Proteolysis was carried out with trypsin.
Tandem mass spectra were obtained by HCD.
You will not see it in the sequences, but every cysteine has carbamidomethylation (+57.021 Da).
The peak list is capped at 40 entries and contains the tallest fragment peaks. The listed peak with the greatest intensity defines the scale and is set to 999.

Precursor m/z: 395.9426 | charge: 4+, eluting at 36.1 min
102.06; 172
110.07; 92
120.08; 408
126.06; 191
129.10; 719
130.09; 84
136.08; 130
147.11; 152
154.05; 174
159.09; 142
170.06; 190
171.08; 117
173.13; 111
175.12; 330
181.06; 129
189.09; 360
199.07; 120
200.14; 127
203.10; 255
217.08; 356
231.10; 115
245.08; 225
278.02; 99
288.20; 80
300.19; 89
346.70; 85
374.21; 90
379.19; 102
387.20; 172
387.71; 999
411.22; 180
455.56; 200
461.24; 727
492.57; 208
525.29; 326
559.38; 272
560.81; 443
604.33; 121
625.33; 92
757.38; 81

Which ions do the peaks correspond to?
175.12: y1 +R
387.71: y6^2+
461.24: y7^2+ +F
525.29: y8^2+ +K
560.81: y9^2+ +A
374.21: y9^3+
625.33: y10^2+ +E
455.56: y11^3+ +D
217.08: b2 +SE
757.38: y6-NH3
379.19: y6-NH3^2+
199.07: b2-H2O
189.09: a2
200.14: int AK
245.08: int ED
102.06: immonium E
120.08: immonium F

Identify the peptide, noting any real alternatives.
SEDEAKFPTMNRR
Conf.: 99%
Also possible: -

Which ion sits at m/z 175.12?
The peak at m/z 175.12 is assigned to y1, which represents the last residue (R), charge 1+.

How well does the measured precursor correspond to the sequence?
Compared with the calculated m/z (395.9426), the error amounts to 0.0 ppm.

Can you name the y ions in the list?
y1, y6, y7, y8, y9, y10 and y11.

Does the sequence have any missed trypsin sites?
2, after K6 and R12.